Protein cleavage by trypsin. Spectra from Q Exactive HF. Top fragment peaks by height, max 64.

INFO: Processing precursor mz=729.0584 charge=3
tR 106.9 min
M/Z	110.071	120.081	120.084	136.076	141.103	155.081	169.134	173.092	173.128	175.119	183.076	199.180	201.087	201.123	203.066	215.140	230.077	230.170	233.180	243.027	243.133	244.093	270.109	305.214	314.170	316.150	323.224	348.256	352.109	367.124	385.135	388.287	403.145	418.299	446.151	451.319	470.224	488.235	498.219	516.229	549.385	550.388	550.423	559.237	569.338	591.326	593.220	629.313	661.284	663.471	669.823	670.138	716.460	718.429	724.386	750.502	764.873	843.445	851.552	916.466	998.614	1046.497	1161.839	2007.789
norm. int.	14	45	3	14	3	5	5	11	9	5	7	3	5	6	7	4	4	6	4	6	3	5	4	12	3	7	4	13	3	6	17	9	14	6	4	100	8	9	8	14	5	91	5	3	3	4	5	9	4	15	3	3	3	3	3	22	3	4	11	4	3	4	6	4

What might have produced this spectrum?
EASDIILTDDNFTSIVK[+304.2071] - confident

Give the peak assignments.
120.08 Imm-F
173.09 a2
173.13 internal SI-CO
183.08 b2-H2O
201.09 b2
201.12 internal SI
203.07 internal SD
215.14 internal LT
230.08 internal DN
270.11 b3-H2O
305.21 cleaved tag
316.15 internal SDI
385.14 b4-H2O
403.15 b4
446.15 internal TDDN
451.32 y1
488.24 a5
498.22 b5-H2O
516.23 b5
550.39 y2
629.31 b6
663.47 y3
724.39 b7-H2O
750.50 y4
843.45 b8
851.55 y5
998.61 y6